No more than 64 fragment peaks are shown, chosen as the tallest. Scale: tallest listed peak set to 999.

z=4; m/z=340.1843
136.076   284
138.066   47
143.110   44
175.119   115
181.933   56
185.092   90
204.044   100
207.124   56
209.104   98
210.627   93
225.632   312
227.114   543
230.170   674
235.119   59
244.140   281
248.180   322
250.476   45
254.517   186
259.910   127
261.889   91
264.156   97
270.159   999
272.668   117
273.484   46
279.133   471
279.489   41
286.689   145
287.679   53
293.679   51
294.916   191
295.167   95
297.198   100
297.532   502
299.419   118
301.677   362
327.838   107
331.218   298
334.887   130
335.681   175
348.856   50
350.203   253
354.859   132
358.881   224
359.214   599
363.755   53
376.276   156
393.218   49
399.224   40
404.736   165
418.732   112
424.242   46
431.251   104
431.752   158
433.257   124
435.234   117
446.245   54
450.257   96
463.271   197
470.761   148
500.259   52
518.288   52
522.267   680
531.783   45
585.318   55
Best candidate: (+229.16)-ESRPHSRPY (prob. 0.99)
Mods: a TMT 6/10/11-plex tag on the N-terminus
Formula: C56[13C]4H93N18[15N]O17
Calculated mass: 1356.7101 Da
Precursor error: -1.5 ppm
Share of listed intensity explained: 37%
Bond coverage: 7 of 8
Organism: Homo sapiens
Measured neutral mass: 1356.708 Da
Order taken from the database: P8-Y9
Annotated peaks:
136.076   284 (immonium Y)
138.066   47 (none)
143.110   44 (none)
175.119   115 (none)
181.933   56 (none)
185.092   90 (none)
204.044   100 (none)
207.124   56 (none)
209.104   98 (none)
210.627   93 (none)
225.632   312 (none)
227.114   543 (none)
230.170   674 (cleaved tag)
235.119   59 (none)
244.140   281 (none)
248.180   322 (none)
250.476   45 (none)
254.517   186 (none)
259.910   127 (none)
261.889   91 (none)
264.156   97 (none)
270.159   999 (none)
272.668   117 (none)
273.484   46 (none)
279.133   471 (y2)
279.489   41 (b5+++)
286.689   145 (none)
287.679   53 (none)
293.679   51 (none)
294.916   191 (none)
295.167   95 (none)
297.198   100 (none)
297.532   502 (none)
299.419   118 (none)
301.677   362 (b3++)
327.838   107 (none)
331.218   298 (a1)
334.887   130 (none)
335.681   175 (prec-H2O++++)
348.856   50 (none)
350.203   253 (b4++)
354.859   132 (none)
358.881   224 (none)
359.214   599 (b1)
363.755   53 (none)
376.276   156 (none)
393.218   49 (none)
399.224   40 (none)
404.736   165 (none)
418.732   112 (b5++)
424.242   46 (none)
431.251   104 (none)
431.752   158 (none)
433.257   124 (none)
435.234   117 (y3)
446.245   54 (b2)
450.257   96 (none)
463.271   197 (none)
470.761   148 (none)
500.259   52 (y8++)
518.288   52 (none)
522.267   680 (y4)
531.783   45 (b7-NH3++)
585.318   55 (b3-NH3)

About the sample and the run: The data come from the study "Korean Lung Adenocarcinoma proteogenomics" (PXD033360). The sample material stems from Homo sapiens. Protein digestion was performed with trypsin. Note that the data were acquired on Q Exactive with HCD fragmentation.